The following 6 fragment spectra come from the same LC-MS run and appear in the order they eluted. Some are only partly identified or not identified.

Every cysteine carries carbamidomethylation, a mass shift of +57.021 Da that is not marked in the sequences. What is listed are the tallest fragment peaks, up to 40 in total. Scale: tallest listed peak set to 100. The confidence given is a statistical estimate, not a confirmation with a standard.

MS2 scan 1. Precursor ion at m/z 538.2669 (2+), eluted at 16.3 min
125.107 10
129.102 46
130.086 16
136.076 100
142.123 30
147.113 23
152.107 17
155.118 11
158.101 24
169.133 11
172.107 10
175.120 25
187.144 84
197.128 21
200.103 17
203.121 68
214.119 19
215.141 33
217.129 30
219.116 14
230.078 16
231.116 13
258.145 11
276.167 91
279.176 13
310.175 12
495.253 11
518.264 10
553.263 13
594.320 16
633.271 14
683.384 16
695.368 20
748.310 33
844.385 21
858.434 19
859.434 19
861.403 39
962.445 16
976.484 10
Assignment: LTLDDNQEK
Estimated confidence: fairly confident, 95%
Mass error: -0.1 ppm
Fragment matches:
129.102 y1-18
130.086 y1-17
147.113 y1
187.144 a2
197.128 b2-18
215.141 b2
258.145 y2-18
518.264 y4
748.310 y6
844.385 y7-17
861.403 y7
962.445 y8

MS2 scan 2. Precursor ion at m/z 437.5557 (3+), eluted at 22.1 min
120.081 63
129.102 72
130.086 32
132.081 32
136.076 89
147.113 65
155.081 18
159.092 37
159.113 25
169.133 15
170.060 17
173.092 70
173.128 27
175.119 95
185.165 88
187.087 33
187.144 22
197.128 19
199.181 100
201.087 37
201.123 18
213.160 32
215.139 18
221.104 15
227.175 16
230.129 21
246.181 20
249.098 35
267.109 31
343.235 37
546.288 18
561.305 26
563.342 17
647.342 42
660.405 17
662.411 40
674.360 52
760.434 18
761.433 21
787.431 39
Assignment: AWEHIQEIER
Estimated confidence: tentative, 60%
Fragment matches:
159.092 immonium W
175.119 y1
230.129 a2
546.288 y4
674.360 y5
787.431 y6

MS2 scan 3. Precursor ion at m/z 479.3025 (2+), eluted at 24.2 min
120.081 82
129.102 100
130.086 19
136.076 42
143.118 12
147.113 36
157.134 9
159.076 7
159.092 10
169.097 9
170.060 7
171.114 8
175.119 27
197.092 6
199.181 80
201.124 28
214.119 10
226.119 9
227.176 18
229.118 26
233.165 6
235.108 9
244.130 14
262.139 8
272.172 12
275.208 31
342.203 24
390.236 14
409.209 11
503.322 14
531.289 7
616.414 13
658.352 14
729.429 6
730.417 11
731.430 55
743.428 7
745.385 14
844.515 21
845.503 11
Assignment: LLDIIDKK
Estimated confidence: fairly confident, 95%
Mass error: -0.2 ppm
Fragment matches:
129.102 y1-18
130.086 y1-17
147.113 y1
199.181 a2
227.176 b2
275.208 y2
342.203 b3
390.236 y3
503.322 y4
731.430 y6
844.515 y7

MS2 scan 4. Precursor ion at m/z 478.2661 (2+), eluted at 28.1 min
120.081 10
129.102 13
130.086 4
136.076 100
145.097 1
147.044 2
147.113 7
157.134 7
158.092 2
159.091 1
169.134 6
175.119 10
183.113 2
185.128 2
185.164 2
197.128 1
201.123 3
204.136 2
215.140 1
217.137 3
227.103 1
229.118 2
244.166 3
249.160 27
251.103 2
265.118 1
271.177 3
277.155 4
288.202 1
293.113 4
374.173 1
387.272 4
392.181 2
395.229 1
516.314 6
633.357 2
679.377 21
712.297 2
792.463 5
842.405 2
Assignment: YLYEVIR
Estimated confidence: fairly confident, 95%
Mass error: +0.2 ppm
Fragment matches:
136.076 immonium Y
158.092 y1-17
175.119 y1
201.123 internal EV-28
229.118 internal EV
249.160 a2
265.118 internal YE-28
271.177 y2-17
277.155 b2
288.202 y2
293.113 internal YE
374.173 internal YEV-18
387.272 y3
392.181 internal YEV
516.314 y4
679.377 y5
792.463 y6

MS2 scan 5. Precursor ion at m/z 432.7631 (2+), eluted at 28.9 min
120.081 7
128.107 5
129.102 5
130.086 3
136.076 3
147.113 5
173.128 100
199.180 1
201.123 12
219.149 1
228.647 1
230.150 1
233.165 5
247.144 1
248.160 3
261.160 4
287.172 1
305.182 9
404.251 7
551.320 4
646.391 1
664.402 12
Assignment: SILFVGTK
Estimated confidence: confident, 98%
Mass error: -0.0 ppm
Fragment matches:
120.081 immonium F
129.102 y1-18
130.086 y1-17
147.113 y1
173.128 a2
201.123 b2
219.149 internal FV-28
230.150 y2-18
233.165 internal LF-28
247.144 internal FV
248.160 y2
261.160 internal LF
287.172 y3-18
305.182 y3
404.251 y4
551.320 y5
646.391 y6-18
664.402 y6

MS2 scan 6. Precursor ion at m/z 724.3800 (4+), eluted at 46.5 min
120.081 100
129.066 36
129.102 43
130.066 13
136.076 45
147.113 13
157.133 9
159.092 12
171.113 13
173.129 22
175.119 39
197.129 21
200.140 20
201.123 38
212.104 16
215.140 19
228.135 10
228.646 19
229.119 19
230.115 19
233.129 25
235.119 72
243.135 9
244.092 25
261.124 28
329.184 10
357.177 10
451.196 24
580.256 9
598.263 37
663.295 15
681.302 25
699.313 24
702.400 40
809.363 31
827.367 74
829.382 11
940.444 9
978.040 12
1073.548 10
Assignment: HPSEFTQIGADIEVVVLEIDKENRR
Estimated confidence: fairly confident, 90%
Mass error: -0.9 ppm
Fragment matches:
120.081 immonium F
129.066 internal GA
171.113 internal IG
175.119 y1
201.123 internal DI-28
212.104 internal TQ-18
215.140 internal IE-28
229.119 internal DI
230.115 internal TQ
235.119 b2
243.135 internal IE
244.092 internal EN
357.177 internal IGAD
451.196 b4
580.256 b5-18
598.263 b5
681.302 b6-18
699.313 b6
702.400 y5
809.363 b7-18
827.367 b7
940.444 b8
978.040 y17^2+

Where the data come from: The protein sample was treated with trypsin for digestion. Instrument = Q Exactive HF; fragmentation = HCD.